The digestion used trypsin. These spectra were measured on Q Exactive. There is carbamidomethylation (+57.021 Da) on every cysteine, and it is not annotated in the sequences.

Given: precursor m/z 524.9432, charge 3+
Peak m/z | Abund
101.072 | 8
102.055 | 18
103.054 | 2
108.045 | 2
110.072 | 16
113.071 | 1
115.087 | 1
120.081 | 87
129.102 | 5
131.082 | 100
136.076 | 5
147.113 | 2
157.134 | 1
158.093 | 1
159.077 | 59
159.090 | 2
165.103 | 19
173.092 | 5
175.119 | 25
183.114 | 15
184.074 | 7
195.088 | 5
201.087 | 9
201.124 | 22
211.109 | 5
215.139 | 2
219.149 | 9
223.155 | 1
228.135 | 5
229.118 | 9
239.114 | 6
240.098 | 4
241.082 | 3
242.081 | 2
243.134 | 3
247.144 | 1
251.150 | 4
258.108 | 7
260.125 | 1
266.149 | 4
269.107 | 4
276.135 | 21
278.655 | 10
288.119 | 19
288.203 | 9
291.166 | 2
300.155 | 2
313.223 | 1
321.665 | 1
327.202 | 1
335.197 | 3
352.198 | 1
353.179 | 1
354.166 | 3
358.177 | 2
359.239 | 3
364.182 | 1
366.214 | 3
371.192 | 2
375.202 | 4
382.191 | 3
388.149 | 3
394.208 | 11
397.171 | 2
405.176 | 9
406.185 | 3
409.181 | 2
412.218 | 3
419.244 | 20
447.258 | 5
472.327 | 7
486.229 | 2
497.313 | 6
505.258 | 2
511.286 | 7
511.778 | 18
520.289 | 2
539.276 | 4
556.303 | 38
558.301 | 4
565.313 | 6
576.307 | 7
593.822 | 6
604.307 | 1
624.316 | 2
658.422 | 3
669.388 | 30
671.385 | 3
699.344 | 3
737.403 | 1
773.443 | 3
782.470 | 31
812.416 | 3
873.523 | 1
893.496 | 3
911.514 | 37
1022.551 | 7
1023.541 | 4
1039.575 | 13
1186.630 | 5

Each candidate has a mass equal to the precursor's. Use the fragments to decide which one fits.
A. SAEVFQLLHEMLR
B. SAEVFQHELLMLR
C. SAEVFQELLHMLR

Answer: C
Totals of matched b and y ions: 10 for A, 10 for B and 15 for C.

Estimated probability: 99%
Marked peaks: 101.072 [Q immonium] | 102.055 [E immonium] | 110.072 [H immonium] | 120.081 [F immonium] | 131.082 [a2] | 158.093 [y1-NH3] | 159.077 [b2] | 173.092 [internal AE-CO] | 175.119 [y1] | 201.087 [internal AE] | 201.124 [internal EV-CO] | 211.109 [internal EV-H2O] | 215.139 [internal EL-CO] | 219.149 [internal VF-CO] | 223.155 [internal LH-CO] | 229.118 [internal EV] | 240.098 [internal QE-H2O] | 243.134 [internal EL] | 247.144 [internal VF] | 251.150 [internal LH] | 258.108 [internal QE] | 260.125 [a3] | 269.107 [internal HM] | 276.135 [internal FQ] | 278.655 [y4++] | 288.119 [b3] | 288.203 [y2] | 300.155 [internal AEV] | 335.197 [y5++] | 353.179 [internal QEL-H2O] | 371.192 [internal QEL] | 375.202 [internal VFQ] | 382.191 [internal LHM] | 405.176 [internal FQE] | 419.244 [y3] | 447.258 [y7-H2O++] | 511.286 [y8-H2O++] | 511.778 [y8-NH3++] | 520.289 [y8++] | 539.276 [y4-NH3] | 556.303 [y4] | 593.822 [y9++] | 669.388 [y5] | 782.470 [y6] | 893.496 [y7-H2O] | 911.514 [y7] | 1022.551 [y8-NH3] | 1039.575 [y8] | 1186.630 [y9]